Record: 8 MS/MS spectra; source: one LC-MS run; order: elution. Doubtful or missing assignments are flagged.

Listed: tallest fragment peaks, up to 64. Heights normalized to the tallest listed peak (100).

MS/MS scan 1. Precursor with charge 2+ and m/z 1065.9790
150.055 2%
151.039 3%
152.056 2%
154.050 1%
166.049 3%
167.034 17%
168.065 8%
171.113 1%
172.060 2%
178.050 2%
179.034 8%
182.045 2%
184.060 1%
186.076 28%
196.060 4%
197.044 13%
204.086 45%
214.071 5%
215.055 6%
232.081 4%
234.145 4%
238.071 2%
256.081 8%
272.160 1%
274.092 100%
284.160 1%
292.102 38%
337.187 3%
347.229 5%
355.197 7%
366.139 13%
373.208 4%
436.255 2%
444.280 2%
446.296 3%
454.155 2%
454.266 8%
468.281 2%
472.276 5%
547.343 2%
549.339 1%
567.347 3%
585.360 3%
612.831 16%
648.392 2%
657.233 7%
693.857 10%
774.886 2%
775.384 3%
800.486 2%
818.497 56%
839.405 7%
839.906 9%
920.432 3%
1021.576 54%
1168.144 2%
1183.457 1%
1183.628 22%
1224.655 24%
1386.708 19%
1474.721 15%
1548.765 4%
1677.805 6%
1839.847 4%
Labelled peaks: {"234.145": "y2 +SK", "347.229": "y3 +I", "446.296": "y4 +V", "547.343": "y5 +T", "648.392": "y6 +T", "171.113": "b2 +VA", "272.160": "b3 +T", "373.208": "b4 +T", "472.276": "b5 +V", "585.360": "b6 +I", "355.197": "b4-H2O", "454.266": "b5-H2O", "567.347": "b6-H2O", "444.280": "a5", "168.065": "HexNAc-2H2O oxonium", "186.076": "HexNAc-H2O oxonium", "204.086": "HexNAc oxonium", "274.092": "NeuAc-H2O oxonium", "292.102": "NeuAc oxonium", "366.139": "HexHexNAc oxonium", "657.233": "HexHexNAcNeuAc oxonium", "818.497": "Y0", "1021.576": "Y1"}
Sequence: VATTVISK and O-linked sugar of composition HexNAc2Hex2NeuAc2 (+1312.455 Da), position not fixed by the fragments (0.90)

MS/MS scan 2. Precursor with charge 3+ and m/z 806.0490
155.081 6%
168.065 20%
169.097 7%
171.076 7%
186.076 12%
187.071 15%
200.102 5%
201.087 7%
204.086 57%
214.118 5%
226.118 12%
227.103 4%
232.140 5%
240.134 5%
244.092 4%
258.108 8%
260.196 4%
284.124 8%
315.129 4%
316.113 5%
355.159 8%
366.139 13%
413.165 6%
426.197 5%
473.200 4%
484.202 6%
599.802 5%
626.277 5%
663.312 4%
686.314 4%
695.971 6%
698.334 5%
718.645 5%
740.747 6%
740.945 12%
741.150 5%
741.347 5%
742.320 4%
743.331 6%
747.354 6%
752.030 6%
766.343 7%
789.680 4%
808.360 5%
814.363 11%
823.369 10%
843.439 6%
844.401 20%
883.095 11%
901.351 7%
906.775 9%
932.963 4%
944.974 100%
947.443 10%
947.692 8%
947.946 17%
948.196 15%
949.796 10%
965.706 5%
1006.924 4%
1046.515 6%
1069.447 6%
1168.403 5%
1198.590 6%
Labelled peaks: nothing assigned
Sequence: unassigned

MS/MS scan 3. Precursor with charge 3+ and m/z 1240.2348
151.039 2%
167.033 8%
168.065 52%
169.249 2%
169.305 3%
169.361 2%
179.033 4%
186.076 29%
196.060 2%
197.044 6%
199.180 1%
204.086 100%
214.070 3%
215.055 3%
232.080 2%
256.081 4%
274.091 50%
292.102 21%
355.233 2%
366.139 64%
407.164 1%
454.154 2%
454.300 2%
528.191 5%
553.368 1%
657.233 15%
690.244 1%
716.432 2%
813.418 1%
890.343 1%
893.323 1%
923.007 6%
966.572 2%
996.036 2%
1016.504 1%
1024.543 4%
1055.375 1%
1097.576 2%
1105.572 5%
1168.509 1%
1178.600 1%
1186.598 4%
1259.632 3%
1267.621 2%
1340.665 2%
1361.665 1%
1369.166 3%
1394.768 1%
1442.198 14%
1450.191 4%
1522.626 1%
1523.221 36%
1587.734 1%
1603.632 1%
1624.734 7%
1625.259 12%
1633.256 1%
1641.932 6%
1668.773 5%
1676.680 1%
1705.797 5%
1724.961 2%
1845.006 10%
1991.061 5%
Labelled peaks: {"813.418": "y7", "355.233": "b3 +LLQ", "454.300": "b4 +V", "553.368": "b5 +V", "716.432": "b6 +Y", "966.572": "b8 +LH", "1394.768": "b12", "199.180": "a2", "168.065": "HexNAc-2H2O oxonium", "186.076": "HexNAc-H2O oxonium", "204.086": "HexNAc oxonium", "366.139": "HexHexNAc oxonium", "528.191": "Hex2HexNAc oxonium", "923.007": "Y1++", "996.036": "Y1+Fuc++", "1024.543": "Y2++", "1097.576": "Y2+Fuc++", "1105.572": "Y3++", "1186.598": "Y4++", "1267.621": "Y5++", "1641.932": "Y0", "1845.006": "Y1", "1991.061": "Y1+Fuc"}
Sequence: LLQVVYLHSNNITK, glycosylated (about 2077 Da of glycan, composition uncertain) (0.90)

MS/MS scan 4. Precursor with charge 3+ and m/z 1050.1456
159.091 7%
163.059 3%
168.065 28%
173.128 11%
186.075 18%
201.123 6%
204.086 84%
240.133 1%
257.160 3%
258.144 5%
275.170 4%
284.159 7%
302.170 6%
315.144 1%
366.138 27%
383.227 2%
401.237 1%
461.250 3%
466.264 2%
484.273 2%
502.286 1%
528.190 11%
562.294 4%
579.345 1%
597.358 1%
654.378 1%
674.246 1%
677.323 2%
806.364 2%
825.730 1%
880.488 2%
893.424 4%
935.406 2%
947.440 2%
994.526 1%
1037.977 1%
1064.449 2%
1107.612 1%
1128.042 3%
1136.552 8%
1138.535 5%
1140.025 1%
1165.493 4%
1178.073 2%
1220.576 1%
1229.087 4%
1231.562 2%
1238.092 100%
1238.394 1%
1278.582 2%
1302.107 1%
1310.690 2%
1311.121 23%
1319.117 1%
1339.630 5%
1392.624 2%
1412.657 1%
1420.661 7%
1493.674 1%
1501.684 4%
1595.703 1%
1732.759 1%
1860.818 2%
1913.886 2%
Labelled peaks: {"275.170": "y2 +QK", "461.250": "y3 +W", "562.294": "y4 +T", "677.323": "y5 +D", "806.364": "y6 +E", "935.406": "y7 +E", "1064.449": "y8 +E", "1165.493": "y9 +T", "1278.582": "y10 +I", "1392.624": "y11 +N", "201.123": "b2 +SI", "302.170": "b3 +T", "401.237": "b4 +V", "502.286": "b5 +T", "880.488": "b9", "994.526": "b10 +N", "1107.612": "b11 +I", "257.160": "y2-H2O", "258.144": "y2-NH3", "284.159": "b3-H2O", "383.227": "b4-H2O", "484.273": "b5-H2O", "597.358": "b6-H2O", "654.378": "b7-H2O", "173.128": "a2", "168.065": "HexNAc-2H2O oxonium", "186.075": "HexNAc-H2O oxonium", "204.086": "HexNAc oxonium", "366.138": "HexHexNAc oxonium", "528.190": "Hex2HexNAc oxonium", "825.730": "Y1+++", "893.424": "Y2+++", "947.440": "Y3+++", "1136.552": "Y0++", "1238.092": "Y1++", "1311.121": "Y1+Fuc++", "1339.630": "Y2++", "1412.657": "Y2+Fuc++", "1420.661": "Y3++", "1501.684": "Y4++", "315.144": "int(WQ)", "159.091": "W immonium"}
Sequence: SITVTLGAHN[Glycan:HexNAc2Hex2Fuc1]ITEEEDTWQK (0.90)
Modified residues: an N-glycan of composition HexNAc2Hex2Fuc1 on N10 | Order not shown by the fragments: S1-I2, L6-H9, Q19-K20

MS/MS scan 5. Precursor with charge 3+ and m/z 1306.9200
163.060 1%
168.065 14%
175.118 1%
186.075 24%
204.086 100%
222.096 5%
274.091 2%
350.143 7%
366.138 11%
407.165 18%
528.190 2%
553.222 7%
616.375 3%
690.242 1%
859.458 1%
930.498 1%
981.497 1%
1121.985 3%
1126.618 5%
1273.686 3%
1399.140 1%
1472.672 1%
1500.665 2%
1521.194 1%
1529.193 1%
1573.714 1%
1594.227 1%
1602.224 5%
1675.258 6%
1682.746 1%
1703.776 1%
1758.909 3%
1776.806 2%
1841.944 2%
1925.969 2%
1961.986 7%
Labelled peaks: {"175.118": "y1 +R", "616.375": "y5", "859.458": "y8 +GAD", "930.498": "y9 +A", "1126.618": "y11 +PV", "1273.686": "y12 +F", "168.065": "HexNAc-2H2O oxonium", "186.075": "HexNAc-H2O oxonium", "204.086": "HexNAc oxonium", "366.138": "HexHexNAc oxonium", "528.190": "Hex2HexNAc oxonium", "981.497": "Y1++", "1758.909": "Y0", "1961.986": "Y1"}
Sequence: NGSGAVFPVAGADVQTLR plus an N-glycan near 2159 Da; its composition is open, taking the precursor as the M+1 isotope peak (0.90)

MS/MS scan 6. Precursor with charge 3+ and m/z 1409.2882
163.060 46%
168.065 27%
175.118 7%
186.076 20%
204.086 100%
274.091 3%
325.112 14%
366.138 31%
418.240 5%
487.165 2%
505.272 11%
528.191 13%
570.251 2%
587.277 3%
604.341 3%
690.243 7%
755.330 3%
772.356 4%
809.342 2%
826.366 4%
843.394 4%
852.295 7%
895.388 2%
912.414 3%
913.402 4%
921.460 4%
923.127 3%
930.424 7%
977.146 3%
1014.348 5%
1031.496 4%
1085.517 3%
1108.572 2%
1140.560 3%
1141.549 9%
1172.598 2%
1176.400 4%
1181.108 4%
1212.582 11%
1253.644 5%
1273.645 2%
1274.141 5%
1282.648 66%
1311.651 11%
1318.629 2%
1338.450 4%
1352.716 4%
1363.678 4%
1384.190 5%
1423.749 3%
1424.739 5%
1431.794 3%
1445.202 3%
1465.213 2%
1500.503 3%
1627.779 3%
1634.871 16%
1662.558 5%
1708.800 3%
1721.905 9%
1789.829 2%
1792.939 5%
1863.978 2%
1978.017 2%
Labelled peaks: {"175.118": "y1 +R", "418.240": "y4 +GSV", "505.272": "y5 +S", "604.341": "y6 +V", "1108.572": "y11", "1431.794": "y14 +PLI", "587.277": "b6", "772.356": "b8 +NA", "843.394": "b9 +A", "930.424": "b10 +S", "1140.560": "b12 +PL", "1253.644": "b13 +I", "1352.716": "b14 +V", "1423.749": "b15 +A", "570.251": "b6-NH3", "755.330": "b8-NH3", "826.366": "b9-NH3", "912.414": "b10-H2O", "913.402": "b10-NH3", "168.065": "HexNAc-2H2O oxonium", "186.076": "HexNAc-H2O oxonium", "204.086": "HexNAc oxonium", "366.138": "HexHexNAc oxonium", "528.191": "Hex2HexNAc oxonium", "923.127": "Y2+++", "977.146": "Y3+++", "1181.108": "Y0++", "1282.648": "Y1++", "1384.190": "Y2++", "1465.213": "Y3++"}
Sequence: VTNSNANAASPLIVAGYNVSGSVR carrying about 1865 Da of N-glycan of unsettled composition (0.90)

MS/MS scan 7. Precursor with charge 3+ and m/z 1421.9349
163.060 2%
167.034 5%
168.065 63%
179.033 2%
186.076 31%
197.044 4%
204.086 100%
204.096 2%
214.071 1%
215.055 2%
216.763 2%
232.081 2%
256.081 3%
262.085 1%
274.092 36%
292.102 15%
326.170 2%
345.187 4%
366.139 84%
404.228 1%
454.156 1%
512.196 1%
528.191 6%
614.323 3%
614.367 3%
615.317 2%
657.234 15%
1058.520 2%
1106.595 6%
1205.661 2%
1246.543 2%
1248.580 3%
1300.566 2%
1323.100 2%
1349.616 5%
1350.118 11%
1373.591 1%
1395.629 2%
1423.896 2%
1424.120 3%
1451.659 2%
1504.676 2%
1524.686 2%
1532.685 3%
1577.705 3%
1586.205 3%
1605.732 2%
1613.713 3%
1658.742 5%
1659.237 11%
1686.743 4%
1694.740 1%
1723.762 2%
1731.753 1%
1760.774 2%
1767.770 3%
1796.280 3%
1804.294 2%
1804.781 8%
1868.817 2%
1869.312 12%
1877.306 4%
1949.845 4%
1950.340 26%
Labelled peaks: nothing assigned
Sequence: no reliable match

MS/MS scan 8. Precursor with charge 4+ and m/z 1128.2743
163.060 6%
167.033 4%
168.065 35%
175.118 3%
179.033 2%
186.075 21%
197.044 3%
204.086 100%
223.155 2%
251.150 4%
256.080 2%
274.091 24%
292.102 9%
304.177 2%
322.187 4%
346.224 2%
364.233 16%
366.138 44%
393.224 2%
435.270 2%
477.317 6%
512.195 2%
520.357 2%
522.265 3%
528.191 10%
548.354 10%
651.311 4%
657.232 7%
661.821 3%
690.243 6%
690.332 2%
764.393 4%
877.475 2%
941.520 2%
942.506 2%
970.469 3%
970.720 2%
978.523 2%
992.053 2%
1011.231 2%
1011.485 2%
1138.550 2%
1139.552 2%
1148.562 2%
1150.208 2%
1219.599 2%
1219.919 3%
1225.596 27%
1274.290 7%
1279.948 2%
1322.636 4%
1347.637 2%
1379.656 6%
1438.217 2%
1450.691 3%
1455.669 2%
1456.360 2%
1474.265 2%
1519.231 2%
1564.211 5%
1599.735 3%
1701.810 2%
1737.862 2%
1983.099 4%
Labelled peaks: nothing assigned
Sequence: unassigned

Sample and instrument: Proteins digested either in solution (ISD) or by protein aggregation capture (PAC); optional plasma pretreatments coded SMSC and RPR; LC-MS/MS proteomics. The protease used was trypsin. Fragmentation used: HCD.